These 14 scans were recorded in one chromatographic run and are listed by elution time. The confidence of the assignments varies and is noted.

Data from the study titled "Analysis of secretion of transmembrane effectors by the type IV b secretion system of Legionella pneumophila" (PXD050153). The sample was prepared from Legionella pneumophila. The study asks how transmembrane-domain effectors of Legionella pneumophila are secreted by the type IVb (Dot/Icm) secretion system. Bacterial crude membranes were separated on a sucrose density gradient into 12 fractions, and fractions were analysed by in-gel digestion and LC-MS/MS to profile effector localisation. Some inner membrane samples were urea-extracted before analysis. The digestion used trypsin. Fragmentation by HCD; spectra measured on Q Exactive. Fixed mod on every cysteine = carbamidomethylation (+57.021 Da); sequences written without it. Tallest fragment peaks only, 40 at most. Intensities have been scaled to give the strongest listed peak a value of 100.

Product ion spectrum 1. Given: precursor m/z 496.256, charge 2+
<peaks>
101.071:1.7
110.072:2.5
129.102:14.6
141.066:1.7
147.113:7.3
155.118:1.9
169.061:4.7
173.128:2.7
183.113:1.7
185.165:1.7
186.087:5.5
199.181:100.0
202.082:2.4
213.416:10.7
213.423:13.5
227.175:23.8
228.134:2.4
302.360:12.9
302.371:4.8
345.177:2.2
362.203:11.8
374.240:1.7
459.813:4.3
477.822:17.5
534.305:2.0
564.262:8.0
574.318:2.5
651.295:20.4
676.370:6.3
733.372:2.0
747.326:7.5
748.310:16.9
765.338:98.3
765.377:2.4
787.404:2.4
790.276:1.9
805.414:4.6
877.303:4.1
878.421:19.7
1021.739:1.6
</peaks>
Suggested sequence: IINSSDNTK (prob. 99%)
Calculated mass: 990.4982 Da
Interpreted peaks: 199.181 a2 | 765.338 y7 | 227.175 b2 | 651.295 y6 | 878.421 y8 | 748.310 y7-NH3 | 129.102 y1-H2O | 362.203 y3 | 564.262 y5 | 747.326 y7-H2O | 147.113 y1 | 228.134 internal IN | 202.082 internal NS | 345.177 y3-NH3

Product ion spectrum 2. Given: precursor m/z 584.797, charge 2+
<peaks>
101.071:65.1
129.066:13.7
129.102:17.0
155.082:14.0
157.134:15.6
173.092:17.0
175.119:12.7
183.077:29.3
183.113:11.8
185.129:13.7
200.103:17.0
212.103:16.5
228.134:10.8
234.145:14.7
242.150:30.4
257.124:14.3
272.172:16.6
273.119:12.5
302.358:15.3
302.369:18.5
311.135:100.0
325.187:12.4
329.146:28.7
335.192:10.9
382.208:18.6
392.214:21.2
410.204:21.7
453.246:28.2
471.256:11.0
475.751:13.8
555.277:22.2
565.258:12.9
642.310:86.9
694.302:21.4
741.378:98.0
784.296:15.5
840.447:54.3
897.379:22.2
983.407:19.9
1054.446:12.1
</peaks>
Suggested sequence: EAQVVSYGTSK (prob. 99%)
Calculated mass: 1167.5772 Da
Interpreted peaks: 311.135 b3-H2O | 741.378 y7 | 642.310 y6 | 101.071 Q immonium | 840.447 y8 | 183.077 b2-H2O | 329.146 b3 | 555.277 y5 | 410.204 b4-H2O | 392.214 y4 | 173.092 a2 | 129.102 y1-H2O | 200.103 internal AQ | 234.145 y2 | 475.751 y9-H2O++ | 335.192 y3 | 228.134 internal QV

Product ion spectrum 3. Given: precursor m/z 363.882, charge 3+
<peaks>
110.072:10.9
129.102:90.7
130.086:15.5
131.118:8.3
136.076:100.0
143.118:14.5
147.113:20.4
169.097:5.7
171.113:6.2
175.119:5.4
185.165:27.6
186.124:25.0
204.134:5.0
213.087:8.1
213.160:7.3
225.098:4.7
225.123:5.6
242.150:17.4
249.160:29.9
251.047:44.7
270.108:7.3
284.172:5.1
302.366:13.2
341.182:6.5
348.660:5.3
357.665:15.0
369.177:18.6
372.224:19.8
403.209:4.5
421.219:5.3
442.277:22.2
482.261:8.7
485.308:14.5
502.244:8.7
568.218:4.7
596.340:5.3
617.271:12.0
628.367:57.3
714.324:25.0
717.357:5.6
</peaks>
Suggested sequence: LYGKPGDVIK (prob. 60%); alternatively none of these (prob. 40%)
Interpreted peaks: 136.076 Y immonium | 129.102 y1-H2O | 628.367 y6 | 249.160 a2 | 147.113 y1 | 369.177 internal PGDV | 130.086 y1-NH3 | 482.261 internal PGDVI | 270.108 internal PGD

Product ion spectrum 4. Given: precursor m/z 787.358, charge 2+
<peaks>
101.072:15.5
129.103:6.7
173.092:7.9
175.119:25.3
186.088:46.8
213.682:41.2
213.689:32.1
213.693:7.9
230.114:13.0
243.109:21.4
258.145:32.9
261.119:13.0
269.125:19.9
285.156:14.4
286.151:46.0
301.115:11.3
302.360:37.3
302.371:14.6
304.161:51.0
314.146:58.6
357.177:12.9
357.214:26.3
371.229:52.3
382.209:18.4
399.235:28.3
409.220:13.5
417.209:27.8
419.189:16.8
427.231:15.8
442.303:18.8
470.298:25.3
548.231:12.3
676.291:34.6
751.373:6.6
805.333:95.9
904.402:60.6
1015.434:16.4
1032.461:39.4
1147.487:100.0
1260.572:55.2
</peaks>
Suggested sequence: GAGGALDQVEQEDER (prob. 99%)
Calculated mass: 1572.7016 Da
Interpreted peaks: 1147.487 y9 | 805.333 y6 | 904.402 y7 | 314.146 b5 | 1260.572 y10 | 304.161 y2 | 186.088 b3 | 286.151 y2-H2O | 1032.461 y8 | 676.291 y5 | 399.235 a6 | 175.119 y1 | 243.109 b4 | 419.189 y3 | 1015.434 y8-NH3 | 427.231 b6 | 101.072 a2 | 409.220 b6-H2O | 357.177 internal LDQ | 548.231 y4 | 751.373 b9-H2O

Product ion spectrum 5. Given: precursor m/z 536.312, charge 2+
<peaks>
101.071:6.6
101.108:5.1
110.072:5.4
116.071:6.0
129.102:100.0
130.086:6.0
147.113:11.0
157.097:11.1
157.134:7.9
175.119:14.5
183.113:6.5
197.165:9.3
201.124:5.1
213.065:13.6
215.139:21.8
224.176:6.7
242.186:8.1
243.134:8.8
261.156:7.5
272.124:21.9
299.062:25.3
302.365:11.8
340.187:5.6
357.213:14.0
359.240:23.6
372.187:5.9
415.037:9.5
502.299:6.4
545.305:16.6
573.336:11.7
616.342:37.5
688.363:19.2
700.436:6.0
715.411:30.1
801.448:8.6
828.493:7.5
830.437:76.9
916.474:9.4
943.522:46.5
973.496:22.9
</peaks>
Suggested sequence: KLDVAADALR (prob. 99%)
Calculated mass: 1070.6084 Da
Interpreted peaks: 830.437 y8 | 943.522 y9 | 616.342 y6 | 715.411 y7 | 359.240 y3 | 545.305 y5 | 175.119 y1 | 357.213 b3 | 242.186 b2 | 224.176 b2-H2O | 340.187 b3-NH3 | 101.108 a1

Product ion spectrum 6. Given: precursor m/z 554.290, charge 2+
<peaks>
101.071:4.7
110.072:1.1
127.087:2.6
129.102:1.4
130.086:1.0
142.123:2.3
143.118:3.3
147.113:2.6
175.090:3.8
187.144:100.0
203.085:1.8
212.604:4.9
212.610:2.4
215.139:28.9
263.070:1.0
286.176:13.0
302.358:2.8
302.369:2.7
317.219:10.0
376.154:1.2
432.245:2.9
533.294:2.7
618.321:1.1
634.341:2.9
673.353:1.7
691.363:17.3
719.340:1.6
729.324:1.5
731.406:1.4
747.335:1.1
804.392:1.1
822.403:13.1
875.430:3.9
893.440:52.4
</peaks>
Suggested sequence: TIAMGTTDGLK (prob. 99%)
Calculated mass: 1106.5642 Da
Interpreted peaks: 187.144 a2 | 893.440 y9 | 215.139 b2 | 691.363 y7 | 822.403 y8 | 286.176 b3 | 317.219 y3 | 875.430 y9-H2O | 175.090 internal AM-CO | 432.245 y4 | 634.341 y6 | 533.294 y5 | 147.113 y1 | 203.085 internal AM | 673.353 y7-H2O | 129.102 y1-H2O | 804.392 y8-H2O | 130.086 y1-NH3

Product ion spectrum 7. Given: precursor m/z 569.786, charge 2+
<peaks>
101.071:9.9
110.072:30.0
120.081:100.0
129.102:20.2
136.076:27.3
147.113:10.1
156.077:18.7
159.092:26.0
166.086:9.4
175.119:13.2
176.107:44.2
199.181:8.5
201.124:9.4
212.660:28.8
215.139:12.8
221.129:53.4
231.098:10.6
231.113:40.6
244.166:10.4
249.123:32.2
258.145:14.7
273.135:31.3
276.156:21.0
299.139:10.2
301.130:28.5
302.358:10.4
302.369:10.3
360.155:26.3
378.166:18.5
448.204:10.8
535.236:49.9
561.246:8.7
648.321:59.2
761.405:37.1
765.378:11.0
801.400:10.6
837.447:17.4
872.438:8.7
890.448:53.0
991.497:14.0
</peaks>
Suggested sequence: FTEILSGDEK (prob. 99%)
Calculated mass: 1137.5554 Da
Interpreted peaks: 120.081 F immonium | 648.321 y6 | 221.129 a2 | 890.448 y8 | 535.236 y5 | 231.113 b2-H2O | 761.405 y7 | 249.123 b2 | 360.155 b3-H2O | 276.156 y2 | 129.102 y1-H2O | 378.166 b3 | 258.145 y2-H2O | 991.497 y9 | 448.204 y4 | 231.098 internal TE | 147.113 y1 | 201.124 internal LS | 872.438 y8-H2O

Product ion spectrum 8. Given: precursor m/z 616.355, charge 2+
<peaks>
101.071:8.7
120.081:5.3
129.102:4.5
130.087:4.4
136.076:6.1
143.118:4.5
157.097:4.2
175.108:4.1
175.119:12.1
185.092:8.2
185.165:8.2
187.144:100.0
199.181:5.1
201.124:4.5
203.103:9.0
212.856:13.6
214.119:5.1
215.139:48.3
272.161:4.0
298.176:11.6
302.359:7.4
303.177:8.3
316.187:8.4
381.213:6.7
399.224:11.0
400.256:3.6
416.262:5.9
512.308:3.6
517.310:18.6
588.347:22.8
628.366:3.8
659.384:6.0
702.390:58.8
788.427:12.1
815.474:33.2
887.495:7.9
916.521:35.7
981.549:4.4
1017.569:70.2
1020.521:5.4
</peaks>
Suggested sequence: TLTTLNATIQR (prob. 99%)
Calculated mass: 1230.6932 Da
Interpreted peaks: 187.144 a2 | 1017.569 y9 | 702.390 y6 | 215.139 b2 | 916.521 y8 | 815.474 y7 | 588.347 y5 | 517.310 y4 | 175.119 y1 | 298.176 b3-H2O | 399.224 b4-H2O | 203.103 internal TT | 101.071 Q immonium | 316.187 b3 | 303.177 y2 | 185.092 internal TT-H2O | 416.262 y3 | 175.108 internal TT-CO | 512.308 b5-H2O

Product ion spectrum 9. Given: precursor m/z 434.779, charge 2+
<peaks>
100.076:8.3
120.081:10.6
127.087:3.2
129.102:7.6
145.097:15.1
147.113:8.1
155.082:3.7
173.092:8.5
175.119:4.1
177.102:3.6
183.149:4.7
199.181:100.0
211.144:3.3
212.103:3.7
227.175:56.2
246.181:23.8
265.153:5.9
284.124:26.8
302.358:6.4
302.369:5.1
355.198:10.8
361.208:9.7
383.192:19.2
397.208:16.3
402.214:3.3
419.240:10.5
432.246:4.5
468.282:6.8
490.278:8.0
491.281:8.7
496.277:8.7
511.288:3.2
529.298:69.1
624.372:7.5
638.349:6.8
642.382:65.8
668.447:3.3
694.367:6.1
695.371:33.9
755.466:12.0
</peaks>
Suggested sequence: IILPADVK (prob. 99%)
Calculated mass: 867.5430 Da
Interpreted peaks: 199.181 a2 | 529.298 y5 | 642.382 y6 | 227.175 b2 | 284.124 internal PAD | 246.181 y2 | 383.192 internal PADV | 397.208 internal LPAD | 755.466 y7 | 361.208 y3 | 147.113 y1 | 129.102 y1-H2O | 624.372 y6-H2O | 265.153 y5++ | 183.149 internal LP-CO | 432.246 y4 | 211.144 internal LP | 511.288 y5-H2O

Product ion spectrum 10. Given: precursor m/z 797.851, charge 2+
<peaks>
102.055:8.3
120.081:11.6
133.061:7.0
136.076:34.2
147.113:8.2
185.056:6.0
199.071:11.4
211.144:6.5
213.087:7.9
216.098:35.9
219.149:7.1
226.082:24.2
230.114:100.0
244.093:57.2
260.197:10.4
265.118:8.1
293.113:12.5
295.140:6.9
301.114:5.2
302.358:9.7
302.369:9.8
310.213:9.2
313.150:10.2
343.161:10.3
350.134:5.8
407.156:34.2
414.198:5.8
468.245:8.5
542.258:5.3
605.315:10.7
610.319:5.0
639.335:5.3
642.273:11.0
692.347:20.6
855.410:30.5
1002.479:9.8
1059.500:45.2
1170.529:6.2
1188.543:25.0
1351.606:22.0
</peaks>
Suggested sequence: NEYEGFYSSEELK (prob. 99%)
Calculated mass: 1593.6835 Da
Interpreted peaks: 244.093 b2 | 1059.500 y9 | 216.098 a2 | 136.076 Y immonium | 407.156 b3 | 855.410 y7 | 1188.543 y10 | 226.082 b2-H2O | 1351.606 y11 | 692.347 y6 | 293.113 internal EY | 120.081 F immonium | 605.315 y5 | 260.197 y2 | 1002.479 y8 | 102.055 E immonium | 147.113 y1 | 265.118 internal EY-CO | 1170.529 y10-H2O | 350.134 internal YEG

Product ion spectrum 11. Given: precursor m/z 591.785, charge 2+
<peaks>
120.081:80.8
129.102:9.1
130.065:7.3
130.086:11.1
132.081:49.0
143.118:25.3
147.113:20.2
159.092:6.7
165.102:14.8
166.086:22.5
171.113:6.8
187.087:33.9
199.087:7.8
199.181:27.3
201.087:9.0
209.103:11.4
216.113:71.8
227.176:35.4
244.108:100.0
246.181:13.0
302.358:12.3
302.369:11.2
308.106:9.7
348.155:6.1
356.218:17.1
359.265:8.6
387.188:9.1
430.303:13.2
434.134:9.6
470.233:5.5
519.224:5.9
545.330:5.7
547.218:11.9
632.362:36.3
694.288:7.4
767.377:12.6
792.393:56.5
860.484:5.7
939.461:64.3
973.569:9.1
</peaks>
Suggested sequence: GWFCSDALVK (prob. 99%)
Calculated mass: 1181.5539 Da
Interpreted peaks: 244.108 b2 | 120.081 F immonium | 216.113 a2 | 939.461 y8 | 792.393 y7 | 632.362 y6 | 147.113 y1 | 430.303 y4 | 246.181 y2 | 130.086 y1-NH3 | 308.106 internal FC | 434.134 internal CSDA | 129.102 y1-H2O | 387.188 internal SDAL | 359.265 y3 | 159.092 W immonium | 545.330 y5 | 470.233 y8++

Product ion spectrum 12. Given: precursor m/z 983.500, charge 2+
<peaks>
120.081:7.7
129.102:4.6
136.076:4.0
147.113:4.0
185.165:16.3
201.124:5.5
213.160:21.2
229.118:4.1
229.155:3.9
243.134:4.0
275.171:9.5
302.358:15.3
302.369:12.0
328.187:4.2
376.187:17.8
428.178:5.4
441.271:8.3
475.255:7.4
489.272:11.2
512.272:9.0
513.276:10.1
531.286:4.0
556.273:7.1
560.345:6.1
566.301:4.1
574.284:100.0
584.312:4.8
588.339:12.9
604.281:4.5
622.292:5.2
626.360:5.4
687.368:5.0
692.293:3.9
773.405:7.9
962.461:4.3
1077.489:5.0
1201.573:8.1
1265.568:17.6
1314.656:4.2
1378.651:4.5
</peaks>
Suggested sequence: LVLDFISTDM[+15.9949]QIPSDQK (prob. 99%)
Calculated mass: 1964.9765 Da
Interpreted peaks: 574.284 y5 | 213.160 b2 | 376.187 internal LDF | 1265.568 y11 | 185.165 a2 | 588.339 b5 | 489.272 internal LDFI | 275.171 y2 | 441.271 b4 | 1201.573 y11-CH4SO | 120.081 F immonium | 475.255 internal VLDF | 556.273 y5-H2O | 560.345 a5 | 201.124 internal IS | 428.178 internal PSDQ | 1077.489 y9 | 687.368 y6 | 129.102 y1-H2O | 1378.651 y12 | 962.461 y8 | 328.187 internal VLD | 1314.656 y12-CH4SO | 229.118 internal LD | 147.113 y1

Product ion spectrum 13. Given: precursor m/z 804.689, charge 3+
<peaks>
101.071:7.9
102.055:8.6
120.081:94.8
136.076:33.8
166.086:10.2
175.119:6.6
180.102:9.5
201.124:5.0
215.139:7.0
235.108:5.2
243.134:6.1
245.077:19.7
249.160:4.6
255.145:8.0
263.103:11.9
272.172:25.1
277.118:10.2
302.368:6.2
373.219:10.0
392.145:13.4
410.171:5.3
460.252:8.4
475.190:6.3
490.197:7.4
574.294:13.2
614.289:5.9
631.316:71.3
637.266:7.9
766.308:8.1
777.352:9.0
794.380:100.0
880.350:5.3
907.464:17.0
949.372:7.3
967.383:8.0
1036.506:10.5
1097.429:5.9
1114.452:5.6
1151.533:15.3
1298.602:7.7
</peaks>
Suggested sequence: LM[+15.9949]NDFENSFFDEIYGNSTPR (prob. 99%)
Calculated mass: 2411.0376 Da
Interpreted peaks: 794.380 y7 | 120.081 F immonium | 631.316 y6 | 136.076 Y immonium | 272.172 y2 | 245.077 internal DE | 907.464 y8 | 1151.533 y10 | 392.145 internal DFE | 574.294 y5 | 263.103 internal DF | 1036.506 y9 | 277.118 internal FE | 373.219 y3 | 777.352 y7-NH3 | 102.055 E immonium | 460.252 y4 | 766.308 b6 | 255.145 y2-NH3 | 967.383 b8 | 637.266 b5 | 1298.602 y11 | 490.197 b4 | 949.372 b8-H2O | 215.139 internal EI-CO | 175.119 y1 | 243.134 internal EI | 1097.429 b9-NH3 | 614.289 y6-NH3 | 1114.452 b9 | 410.171 internal FFD | 880.350 b7 | 235.108 internal SF

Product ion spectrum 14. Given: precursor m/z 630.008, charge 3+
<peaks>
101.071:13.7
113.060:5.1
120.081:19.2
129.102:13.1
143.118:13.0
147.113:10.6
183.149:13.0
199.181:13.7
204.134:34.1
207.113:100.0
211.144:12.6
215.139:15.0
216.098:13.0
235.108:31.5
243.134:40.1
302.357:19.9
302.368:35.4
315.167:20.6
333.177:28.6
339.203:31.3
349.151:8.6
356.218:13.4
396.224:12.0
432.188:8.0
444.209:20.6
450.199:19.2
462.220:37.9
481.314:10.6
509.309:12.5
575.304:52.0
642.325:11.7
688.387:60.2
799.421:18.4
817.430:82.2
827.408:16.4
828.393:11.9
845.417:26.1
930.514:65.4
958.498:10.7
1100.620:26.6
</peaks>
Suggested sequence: SFNTPLQGIIELIEEGK (prob. 99%)
Calculated mass: 1886.9989 Da
Interpreted peaks: 207.113 a2 | 817.430 y7 | 930.514 y8 | 688.387 y6 | 575.304 y5 | 243.134 internal IE | 462.220 y4 | 204.134 y2 | 235.108 b2 | 339.203 internal PLQ | 333.177 y3 | 1100.620 y10 | 845.417 b8 | 315.167 y3-H2O | 444.209 y4-H2O | 120.081 F immonium | 450.199 b4 | 799.421 y7-H2O | 827.408 b8-H2O | 215.139 internal IE-CO | 101.071 Q immonium | 356.218 internal IIE | 129.102 y1-H2O | 183.149 internal PL-CO | 216.098 internal NT | 211.144 internal PL | 509.309 internal PLQGI | 396.224 internal PLQG | 828.393 b8-NH3 | 642.325 b6-H2O | 958.498 b9 | 147.113 y1 | 349.151 b3 | 432.188 b4-H2O